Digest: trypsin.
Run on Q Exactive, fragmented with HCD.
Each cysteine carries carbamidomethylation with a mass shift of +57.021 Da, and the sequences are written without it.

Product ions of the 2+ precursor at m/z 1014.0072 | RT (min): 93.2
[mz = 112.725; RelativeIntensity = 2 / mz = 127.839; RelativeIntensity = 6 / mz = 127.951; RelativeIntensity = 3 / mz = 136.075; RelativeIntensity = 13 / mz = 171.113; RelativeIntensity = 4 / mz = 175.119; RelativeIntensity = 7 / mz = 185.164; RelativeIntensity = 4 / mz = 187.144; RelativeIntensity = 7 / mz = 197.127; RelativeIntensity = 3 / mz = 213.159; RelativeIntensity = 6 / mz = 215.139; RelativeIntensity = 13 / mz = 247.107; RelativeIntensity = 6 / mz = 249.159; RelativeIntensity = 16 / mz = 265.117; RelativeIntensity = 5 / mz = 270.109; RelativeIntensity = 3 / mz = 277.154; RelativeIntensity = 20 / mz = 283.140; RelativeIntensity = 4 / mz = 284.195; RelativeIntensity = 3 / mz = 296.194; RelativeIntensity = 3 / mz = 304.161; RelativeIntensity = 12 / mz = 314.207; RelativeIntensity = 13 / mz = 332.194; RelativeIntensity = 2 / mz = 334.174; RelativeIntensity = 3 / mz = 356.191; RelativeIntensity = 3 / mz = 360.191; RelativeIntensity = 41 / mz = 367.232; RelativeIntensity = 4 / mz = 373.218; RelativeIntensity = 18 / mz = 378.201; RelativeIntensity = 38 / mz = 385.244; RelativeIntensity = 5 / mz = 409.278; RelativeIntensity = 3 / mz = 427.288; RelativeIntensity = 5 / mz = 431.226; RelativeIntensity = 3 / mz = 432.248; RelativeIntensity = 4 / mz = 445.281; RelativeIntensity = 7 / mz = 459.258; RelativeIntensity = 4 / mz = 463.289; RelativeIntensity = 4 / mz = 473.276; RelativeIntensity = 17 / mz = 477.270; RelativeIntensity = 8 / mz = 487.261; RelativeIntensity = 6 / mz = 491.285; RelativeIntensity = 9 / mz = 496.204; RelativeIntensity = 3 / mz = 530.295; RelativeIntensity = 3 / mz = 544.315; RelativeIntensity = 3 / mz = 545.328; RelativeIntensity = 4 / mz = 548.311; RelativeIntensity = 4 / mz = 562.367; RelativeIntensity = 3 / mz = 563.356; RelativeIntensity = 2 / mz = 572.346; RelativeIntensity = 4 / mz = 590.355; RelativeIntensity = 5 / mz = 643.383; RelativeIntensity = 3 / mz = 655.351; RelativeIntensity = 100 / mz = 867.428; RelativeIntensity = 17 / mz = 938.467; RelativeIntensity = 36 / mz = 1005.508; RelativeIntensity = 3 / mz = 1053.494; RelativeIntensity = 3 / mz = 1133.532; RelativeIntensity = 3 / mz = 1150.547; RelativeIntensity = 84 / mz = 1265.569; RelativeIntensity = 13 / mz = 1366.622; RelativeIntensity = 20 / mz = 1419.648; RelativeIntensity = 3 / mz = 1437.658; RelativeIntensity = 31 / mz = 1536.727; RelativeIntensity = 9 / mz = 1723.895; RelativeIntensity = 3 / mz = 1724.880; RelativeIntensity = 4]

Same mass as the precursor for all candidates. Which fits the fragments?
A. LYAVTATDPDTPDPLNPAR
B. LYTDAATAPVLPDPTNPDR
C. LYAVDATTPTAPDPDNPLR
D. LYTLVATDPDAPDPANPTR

It's D: LYTLVATDPDAPDPANPTR.

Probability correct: 99%
Fragment annotation: 136.075 imm Y, 171.113 int(VA), 175.119 y(1), 185.164 int(LV-CO), 187.144 int(TL-CO), 197.127 int(TL-H2O), 213.159 int(LV), 215.139 int(TL), 247.107 int(YT-H2O), 249.159 a(2), 265.117 int(YT), 277.154 b(2), 283.140 int(PAN), 284.195 int(LVA), 296.194 int(TLV-H2O), 314.207 int(TLV), 356.191 y(3)-NH3, 360.191 b(3)-H2O, 373.218 y(3), 378.201 b(3), 385.244 int(TLVA), 463.289 a(4), 473.276 b(4)-H2O, 477.270 int(YTLV), 487.261 y(4), 491.285 b(4), 496.204 int(PDAPD), 572.346 b(5)-H2O, 590.355 b(5), 643.383 b(6)-H2O, 655.351 y(6), 867.428 y(8), 938.467 y(9), 1053.494 y(10), 1150.547 y(11), 1265.569 y(12), 1366.622 y(13), 1419.648 y(14)-H2O, 1437.658 y(14), 1536.727 y(15)